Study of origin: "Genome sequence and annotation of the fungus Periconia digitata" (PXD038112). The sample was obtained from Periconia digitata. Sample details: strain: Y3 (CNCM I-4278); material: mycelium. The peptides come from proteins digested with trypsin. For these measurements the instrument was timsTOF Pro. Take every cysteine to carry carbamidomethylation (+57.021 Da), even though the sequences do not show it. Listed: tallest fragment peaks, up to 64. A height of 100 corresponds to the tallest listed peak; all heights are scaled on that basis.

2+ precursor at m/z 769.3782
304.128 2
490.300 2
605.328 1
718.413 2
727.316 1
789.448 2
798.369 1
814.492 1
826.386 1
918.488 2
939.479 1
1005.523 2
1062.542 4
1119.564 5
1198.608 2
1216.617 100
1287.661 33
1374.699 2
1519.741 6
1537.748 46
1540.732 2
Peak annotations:
m/z 490.300: y4
m/z 605.328: y5 +D
m/z 718.413: y6 +L
m/z 789.448: y7 +A
m/z 918.488: y8 +E
m/z 1005.523: y9 +S
m/z 1062.542: y10 +G
m/z 1119.564: y11 +G
m/z 1216.617: y12 +P
m/z 1287.661: y13 +A
m/z 1198.608: y12-H2O
m/z 304.128: b3-H2O
m/z 1537.748: precursor
Leading candidate: YSAPGGSEALDVLMK
How sure: 0.99
Modifications: none | Elemental formula: C67H108N16O23S | Calculated mass: 1536.7494 Da | Precursor error: -4.9 ppm | Bonds covered: 10 of 14 | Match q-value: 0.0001 | Species: Periconia digitata | Precursor neutral mass: 1536.742 Da | Cleavage: one end was not made by the enzyme | Residues the ladder does not order: Y1-S2, V12-K15